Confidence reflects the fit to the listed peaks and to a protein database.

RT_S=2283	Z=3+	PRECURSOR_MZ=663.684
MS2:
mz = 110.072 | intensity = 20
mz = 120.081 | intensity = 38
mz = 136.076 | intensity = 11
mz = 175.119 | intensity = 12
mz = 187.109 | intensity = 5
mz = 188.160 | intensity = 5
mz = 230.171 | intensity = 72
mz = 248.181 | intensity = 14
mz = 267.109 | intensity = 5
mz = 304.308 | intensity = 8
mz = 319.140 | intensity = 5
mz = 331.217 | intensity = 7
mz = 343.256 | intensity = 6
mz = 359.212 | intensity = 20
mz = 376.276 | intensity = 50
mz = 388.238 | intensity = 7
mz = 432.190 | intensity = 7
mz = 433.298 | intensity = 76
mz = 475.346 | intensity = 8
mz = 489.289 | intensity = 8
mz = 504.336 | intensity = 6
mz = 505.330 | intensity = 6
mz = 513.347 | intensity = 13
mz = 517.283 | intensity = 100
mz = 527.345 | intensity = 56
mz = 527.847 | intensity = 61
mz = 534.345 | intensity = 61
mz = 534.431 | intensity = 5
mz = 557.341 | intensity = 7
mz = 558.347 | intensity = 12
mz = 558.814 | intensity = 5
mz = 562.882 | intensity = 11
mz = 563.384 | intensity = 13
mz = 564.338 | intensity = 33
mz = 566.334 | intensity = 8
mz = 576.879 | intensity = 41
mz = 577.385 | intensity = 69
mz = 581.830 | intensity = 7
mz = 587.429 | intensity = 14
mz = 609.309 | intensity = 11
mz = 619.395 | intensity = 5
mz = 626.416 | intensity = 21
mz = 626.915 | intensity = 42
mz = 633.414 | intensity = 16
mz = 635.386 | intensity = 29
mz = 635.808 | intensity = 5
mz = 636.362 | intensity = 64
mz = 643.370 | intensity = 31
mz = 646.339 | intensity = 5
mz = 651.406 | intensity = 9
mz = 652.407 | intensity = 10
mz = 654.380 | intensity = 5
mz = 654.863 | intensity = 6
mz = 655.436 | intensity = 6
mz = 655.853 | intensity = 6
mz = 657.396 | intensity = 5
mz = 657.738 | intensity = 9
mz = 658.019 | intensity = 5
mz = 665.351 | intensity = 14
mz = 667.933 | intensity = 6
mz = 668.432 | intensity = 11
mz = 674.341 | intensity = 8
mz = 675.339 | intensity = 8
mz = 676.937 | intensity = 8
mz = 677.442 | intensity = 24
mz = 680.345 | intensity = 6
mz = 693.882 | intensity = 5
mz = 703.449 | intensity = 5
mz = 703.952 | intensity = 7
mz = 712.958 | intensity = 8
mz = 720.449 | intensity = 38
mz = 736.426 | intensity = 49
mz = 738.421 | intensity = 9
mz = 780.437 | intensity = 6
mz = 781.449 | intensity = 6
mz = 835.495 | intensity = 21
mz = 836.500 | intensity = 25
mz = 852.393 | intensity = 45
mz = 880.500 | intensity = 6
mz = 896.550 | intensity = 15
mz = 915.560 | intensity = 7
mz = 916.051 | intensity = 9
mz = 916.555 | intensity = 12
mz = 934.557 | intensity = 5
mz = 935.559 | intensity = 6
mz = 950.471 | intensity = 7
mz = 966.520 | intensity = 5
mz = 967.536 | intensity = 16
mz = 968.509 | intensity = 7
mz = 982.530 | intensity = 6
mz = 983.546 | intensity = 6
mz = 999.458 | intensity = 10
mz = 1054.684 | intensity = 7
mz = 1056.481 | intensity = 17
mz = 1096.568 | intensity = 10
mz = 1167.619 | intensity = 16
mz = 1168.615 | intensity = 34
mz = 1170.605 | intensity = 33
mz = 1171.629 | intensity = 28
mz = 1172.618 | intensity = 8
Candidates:
1) [TMT6plex]-YSEAGDFGNVSVTGK[TMT6plex], probability 99%
Elemental formula: C82[13C]8H139N19[15N]2O29
Calculated monoisotopic mass: 1988.0257 Da
Bonds covered: 10 of 14
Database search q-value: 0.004
Organism: Rattus norvegicus
Neutral mass: 1988.030 Da
Order taken from the database: Y1-E3, G5-D6, N9-V10
Fragment annotation:
Imm-F 120.081
Imm-Y 136.076
whole tag 230.171
internal FGN 319.140
y1 376.276
y2 433.298
y3 534.345
b3 609.309
y4 633.414
b4 680.345
y5 720.449
b6 852.393
b7 999.458
b8 1056.481

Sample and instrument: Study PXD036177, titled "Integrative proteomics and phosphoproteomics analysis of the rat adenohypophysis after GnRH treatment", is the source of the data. The sample is from Rattus norvegicus. Experimental condition: material: adenohypophysis; multiplexed conditions: negative control and GnRH (gonadorelin) treated. Protein cleavage by trypsin. Acquisition details: instrument Q Exactive HF, fragmentation HCD.